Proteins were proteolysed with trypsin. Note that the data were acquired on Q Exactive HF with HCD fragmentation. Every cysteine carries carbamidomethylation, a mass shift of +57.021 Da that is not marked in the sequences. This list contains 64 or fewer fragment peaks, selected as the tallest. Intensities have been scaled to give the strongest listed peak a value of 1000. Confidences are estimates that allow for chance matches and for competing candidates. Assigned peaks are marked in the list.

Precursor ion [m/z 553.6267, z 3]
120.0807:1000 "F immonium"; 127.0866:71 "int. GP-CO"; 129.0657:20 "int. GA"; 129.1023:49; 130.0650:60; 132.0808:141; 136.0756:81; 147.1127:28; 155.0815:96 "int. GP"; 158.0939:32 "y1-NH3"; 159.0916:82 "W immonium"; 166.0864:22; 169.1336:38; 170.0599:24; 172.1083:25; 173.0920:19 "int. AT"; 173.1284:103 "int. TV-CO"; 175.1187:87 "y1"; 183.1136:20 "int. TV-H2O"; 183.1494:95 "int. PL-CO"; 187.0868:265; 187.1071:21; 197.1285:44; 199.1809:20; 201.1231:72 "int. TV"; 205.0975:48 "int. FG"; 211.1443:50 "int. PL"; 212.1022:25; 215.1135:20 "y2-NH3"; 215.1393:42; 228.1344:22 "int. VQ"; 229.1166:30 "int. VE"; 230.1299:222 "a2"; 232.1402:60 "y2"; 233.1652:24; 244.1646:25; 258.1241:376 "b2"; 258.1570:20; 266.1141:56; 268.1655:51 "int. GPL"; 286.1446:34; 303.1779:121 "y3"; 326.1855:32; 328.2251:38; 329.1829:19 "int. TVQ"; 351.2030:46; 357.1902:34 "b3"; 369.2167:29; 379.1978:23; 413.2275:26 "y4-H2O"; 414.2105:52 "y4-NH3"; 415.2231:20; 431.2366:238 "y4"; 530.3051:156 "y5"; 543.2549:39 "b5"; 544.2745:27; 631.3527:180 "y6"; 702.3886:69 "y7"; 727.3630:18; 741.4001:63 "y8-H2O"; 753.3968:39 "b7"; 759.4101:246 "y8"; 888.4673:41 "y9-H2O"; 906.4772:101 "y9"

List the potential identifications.
* AWVEGPLFGATVQAGR [near certain]